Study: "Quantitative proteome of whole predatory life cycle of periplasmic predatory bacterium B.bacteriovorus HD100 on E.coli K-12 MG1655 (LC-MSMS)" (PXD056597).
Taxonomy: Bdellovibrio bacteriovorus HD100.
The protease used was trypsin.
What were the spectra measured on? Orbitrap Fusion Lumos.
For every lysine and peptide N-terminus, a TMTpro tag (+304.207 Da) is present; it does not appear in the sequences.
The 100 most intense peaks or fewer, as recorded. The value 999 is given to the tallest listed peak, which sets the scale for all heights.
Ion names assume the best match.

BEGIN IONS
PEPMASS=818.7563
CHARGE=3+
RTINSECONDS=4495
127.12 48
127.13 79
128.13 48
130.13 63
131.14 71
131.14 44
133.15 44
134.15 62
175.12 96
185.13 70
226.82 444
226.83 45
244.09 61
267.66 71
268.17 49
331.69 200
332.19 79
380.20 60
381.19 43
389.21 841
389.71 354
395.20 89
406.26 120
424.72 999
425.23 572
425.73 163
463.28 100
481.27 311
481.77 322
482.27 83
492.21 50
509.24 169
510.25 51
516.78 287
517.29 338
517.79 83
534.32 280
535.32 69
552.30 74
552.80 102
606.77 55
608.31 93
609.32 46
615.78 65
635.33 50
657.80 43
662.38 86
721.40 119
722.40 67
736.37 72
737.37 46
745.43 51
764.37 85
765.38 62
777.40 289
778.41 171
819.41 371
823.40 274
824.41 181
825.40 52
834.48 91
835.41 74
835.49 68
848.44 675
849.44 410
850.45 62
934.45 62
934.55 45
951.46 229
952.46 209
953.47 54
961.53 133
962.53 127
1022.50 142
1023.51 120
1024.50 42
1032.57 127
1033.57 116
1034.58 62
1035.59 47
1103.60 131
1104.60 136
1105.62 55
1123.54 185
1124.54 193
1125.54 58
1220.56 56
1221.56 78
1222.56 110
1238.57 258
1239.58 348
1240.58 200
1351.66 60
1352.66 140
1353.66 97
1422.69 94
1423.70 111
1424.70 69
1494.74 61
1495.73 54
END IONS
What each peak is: 175.12: y1 +R | 395.20: y3 +GY | 509.24: y4 +N | 608.31: y5 +V | 736.37: y6 +Q | 823.40: y7 +S | 951.46: y8 +Q | 1022.50: y9 +A | 1123.54: y10 +T | 1238.57: y11 +D | 1351.66: y12 +I | 1422.69: y13 +A | 406.26: b1 +T | 463.28: b2 +G | 534.32: b3 +A | 662.38: b4 +Q | 777.40: b5 +D | 848.44: b6 +A | 961.53: b7 +L | 1032.57: b8 +A | 1103.60: b9 +A | 492.21: y4-17 | 934.45: y8-17 | 1220.56: y11-18 | 1221.56: y11-17 | 127.12: tag reporter | 127.13: tag reporter | 128.13: tag reporter | 130.13: tag reporter | 131.14: tag reporter | 131.14: tag reporter | 133.15: tag reporter | 134.15: tag reporter | 510.25: y4 M+1 | 535.32: b3 M+1 | 609.32: y5 M+1 | 737.37: y6 M+1 | 778.41: b5 M+1 | 824.41: y7 M+1 | 849.44: b6 M+1 | 850.45: b6 M+2 | 952.46: y8 M+1 | 953.47: y8 M+2 | 962.53: b7 M+1 | 1023.51: y9 M+1 | 1033.57: b8 M+1 | 1104.60: b9 M+1 | 1124.54: y10 M+1 | 1125.54: y10 M+2 | 1222.56: y11-17 M+1 | 1239.58: y11 M+1 | 1240.58: y11 M+2 | 1423.70: y13 M+1 | 1424.70: y13 M+2
Best hit: TGAQDALAAIDTAQSQVNGYR [0.99]
Elemental formula: C97[13C]7H169N29[15N]2O37
Explained intensity: 49%
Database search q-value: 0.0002
Precursor neutral mass: 2453.247 Da
Residues whose order the peaks leave open: G19-Y20